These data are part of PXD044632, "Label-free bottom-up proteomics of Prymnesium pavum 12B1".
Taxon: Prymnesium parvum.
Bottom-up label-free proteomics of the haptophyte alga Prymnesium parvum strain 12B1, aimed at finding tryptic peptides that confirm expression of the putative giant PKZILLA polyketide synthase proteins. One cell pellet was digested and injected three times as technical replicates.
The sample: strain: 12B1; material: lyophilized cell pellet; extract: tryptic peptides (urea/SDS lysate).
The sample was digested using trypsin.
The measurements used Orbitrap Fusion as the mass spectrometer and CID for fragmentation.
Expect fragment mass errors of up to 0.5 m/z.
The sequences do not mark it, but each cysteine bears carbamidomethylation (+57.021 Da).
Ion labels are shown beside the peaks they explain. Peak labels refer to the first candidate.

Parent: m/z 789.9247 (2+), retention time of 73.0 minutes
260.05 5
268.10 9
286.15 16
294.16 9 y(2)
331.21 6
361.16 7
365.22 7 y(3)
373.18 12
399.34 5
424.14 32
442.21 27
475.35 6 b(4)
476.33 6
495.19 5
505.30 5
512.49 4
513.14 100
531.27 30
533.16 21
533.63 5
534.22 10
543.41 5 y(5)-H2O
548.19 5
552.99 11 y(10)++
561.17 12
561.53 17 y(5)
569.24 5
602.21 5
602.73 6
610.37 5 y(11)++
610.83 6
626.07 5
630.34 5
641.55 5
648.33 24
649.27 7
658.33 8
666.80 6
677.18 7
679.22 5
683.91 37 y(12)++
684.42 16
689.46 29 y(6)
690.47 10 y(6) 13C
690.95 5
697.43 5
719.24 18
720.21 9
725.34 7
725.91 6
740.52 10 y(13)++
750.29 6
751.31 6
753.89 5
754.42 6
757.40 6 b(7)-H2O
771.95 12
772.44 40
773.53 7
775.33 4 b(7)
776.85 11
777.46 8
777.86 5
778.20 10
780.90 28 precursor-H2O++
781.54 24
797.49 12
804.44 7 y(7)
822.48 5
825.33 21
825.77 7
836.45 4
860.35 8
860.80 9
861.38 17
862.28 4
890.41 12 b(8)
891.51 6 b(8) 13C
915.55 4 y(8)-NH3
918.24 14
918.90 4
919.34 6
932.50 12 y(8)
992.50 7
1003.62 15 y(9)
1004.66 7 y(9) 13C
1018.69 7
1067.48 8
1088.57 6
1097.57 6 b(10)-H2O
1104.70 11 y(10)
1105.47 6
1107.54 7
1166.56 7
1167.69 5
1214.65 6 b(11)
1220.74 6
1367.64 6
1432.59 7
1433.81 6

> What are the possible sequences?
#1 VLFDTAQDKPVAFK - 0.99

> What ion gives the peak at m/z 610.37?
The signal at m/z 610.37 is annotated y(11)++: the last 11 residues (DTAQDKPVAFK), charge 2+.

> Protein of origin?
peptidylprolyl isomerase (AB1Y20_003347, A0AB34JBN2), residues 169 to 182.